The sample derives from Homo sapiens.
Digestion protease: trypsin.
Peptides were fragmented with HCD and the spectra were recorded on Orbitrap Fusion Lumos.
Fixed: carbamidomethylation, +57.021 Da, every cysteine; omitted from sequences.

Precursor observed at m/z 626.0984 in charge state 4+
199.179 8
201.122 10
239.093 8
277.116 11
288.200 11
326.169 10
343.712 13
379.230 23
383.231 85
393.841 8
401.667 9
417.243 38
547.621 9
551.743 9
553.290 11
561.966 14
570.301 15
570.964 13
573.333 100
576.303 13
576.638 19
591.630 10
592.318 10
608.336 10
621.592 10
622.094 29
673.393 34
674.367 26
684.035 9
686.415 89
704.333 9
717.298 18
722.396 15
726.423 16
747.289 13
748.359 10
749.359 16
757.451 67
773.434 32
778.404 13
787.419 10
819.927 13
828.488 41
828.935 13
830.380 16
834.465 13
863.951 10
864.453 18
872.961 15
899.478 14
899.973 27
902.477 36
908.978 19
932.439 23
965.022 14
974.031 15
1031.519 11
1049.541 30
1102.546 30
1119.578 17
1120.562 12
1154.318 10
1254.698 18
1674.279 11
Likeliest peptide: QQVHVELDVAKPDLTAALK(fo)EIR
Certainty: 40%
Peak assignments: 288.200 (y2), 326.169 (internal PDL), 343.712 (y5(2+)), 379.230 (y6(2+)), 417.243 (y3), 573.333 (y4), 592.318 (b5), 621.592 (p-H2O(4+)), 686.415 (y5), 704.333 (b6-NH3), 757.451 (y6), 778.404 (b14-NH3(2+)), 828.488 (y7), 828.935 (b15-NH3(2+)), 834.465 (y15(2+)), 863.951 (b16-H2O(2+)), 864.453 (b16-NH3(2+)), 872.961 (b16(2+)), 899.478 (b17-H2O(2+)), 899.973 (b17-NH3(2+)), 932.439 (b8-NH3), 965.022 (b18(2+)), 1031.519 (b9-NH3), 1102.546 (b10-NH3), 1119.578 (b10), 1254.698 (y11)